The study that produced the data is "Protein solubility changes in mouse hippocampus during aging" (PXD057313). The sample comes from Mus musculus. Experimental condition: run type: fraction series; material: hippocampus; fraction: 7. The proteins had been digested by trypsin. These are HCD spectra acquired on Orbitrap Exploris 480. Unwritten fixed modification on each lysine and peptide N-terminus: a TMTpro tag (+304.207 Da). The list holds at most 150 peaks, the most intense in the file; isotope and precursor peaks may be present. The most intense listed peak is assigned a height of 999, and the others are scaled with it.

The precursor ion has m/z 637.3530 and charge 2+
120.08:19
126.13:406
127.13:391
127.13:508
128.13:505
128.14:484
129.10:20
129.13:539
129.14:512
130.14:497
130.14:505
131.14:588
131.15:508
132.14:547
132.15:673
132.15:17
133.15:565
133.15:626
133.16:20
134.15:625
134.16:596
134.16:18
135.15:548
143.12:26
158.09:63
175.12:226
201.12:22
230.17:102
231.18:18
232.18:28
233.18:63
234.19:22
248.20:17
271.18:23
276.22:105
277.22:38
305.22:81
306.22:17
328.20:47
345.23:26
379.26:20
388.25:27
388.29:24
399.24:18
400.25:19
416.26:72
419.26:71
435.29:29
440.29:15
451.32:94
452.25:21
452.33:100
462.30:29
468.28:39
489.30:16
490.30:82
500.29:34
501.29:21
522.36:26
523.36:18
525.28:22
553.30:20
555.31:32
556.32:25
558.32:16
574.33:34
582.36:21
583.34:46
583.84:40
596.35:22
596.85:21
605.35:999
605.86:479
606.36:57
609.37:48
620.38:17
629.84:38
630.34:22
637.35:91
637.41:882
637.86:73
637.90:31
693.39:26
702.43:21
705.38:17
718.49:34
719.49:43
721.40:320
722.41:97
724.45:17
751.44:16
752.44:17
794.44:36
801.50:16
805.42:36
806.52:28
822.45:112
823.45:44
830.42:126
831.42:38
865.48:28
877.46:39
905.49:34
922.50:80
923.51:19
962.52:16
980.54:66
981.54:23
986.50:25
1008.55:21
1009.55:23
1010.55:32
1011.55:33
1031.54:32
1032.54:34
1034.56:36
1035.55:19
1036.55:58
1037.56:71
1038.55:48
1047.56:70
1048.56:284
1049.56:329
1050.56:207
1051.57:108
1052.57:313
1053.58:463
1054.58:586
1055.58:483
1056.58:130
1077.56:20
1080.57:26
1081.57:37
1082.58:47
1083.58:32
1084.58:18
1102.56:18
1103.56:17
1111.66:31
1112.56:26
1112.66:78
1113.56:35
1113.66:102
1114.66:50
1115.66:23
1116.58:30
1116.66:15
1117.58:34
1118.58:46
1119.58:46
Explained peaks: 175.12 y1 +R; 345.23 y3 +GL; 416.26 y4 +A; 574.33 y6 +GT; 721.40 y7 +F; 822.45 y8 +T; 452.25 b1 +M[+15.9949]; 553.30 b2 +T; 986.50 b7; 158.09 y1-17; 271.18 y2-17; 328.20 y3-17; 399.24 y4-17; 500.29 y5-17; 805.42 y8-17; 489.30 b2-64; 693.39 b4-64; 794.44 b5-64; 865.48 b6-64; 922.50 b7-64; 1081.57 b8-18; 605.35 precursor-64^2+; 637.35 precursor^2+; 120.08 F immonium; 305.22 whole tag; 126.13 tag reporter; 127.13 tag reporter; 127.13 tag reporter; 128.13 tag reporter; 128.14 tag reporter; 129.13 tag reporter; 129.14 tag reporter; 130.14 tag reporter; 130.14 tag reporter; 131.14 tag reporter; 131.15 tag reporter; 132.14 tag reporter; 132.15 tag reporter; 132.15 tag reporter; 133.15 tag reporter; 133.15 tag reporter; 133.16 tag reporter; 134.15 tag reporter; 134.16 tag reporter; 134.16 tag reporter; 135.15 tag reporter; 306.22 whole tag isotope; 501.29 y5-17 isotope; 605.86 precursor-64^2+ isotope; 606.36 precursor-64^2+ 2nd isotope; 637.86 precursor^2+ isotope; 722.41 y7 isotope; 823.45 y8 isotope; 923.51 b7-64 isotope; 1082.58 b8-18 isotope; 1083.58 b8-18 2nd isotope; 1084.58 b8-18 3rd isotope
Call: M[+15.9949]TFGTAGLR
Posterior probability: 0.99
Mods: oxidation on M1
Elemental formula: C49[13C]7H93N13[15N]2O16S
Theoretical neutral mass: 1272.6821 Da
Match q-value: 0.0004
Protein match: Glucose 1,6-bisphosphate synthase (Pgm2l1, Q8CAA7)
Position in protein: 65-73
Measured neutral mass: 1272.691 Da
Order not fixed by the main ion series: G4-T5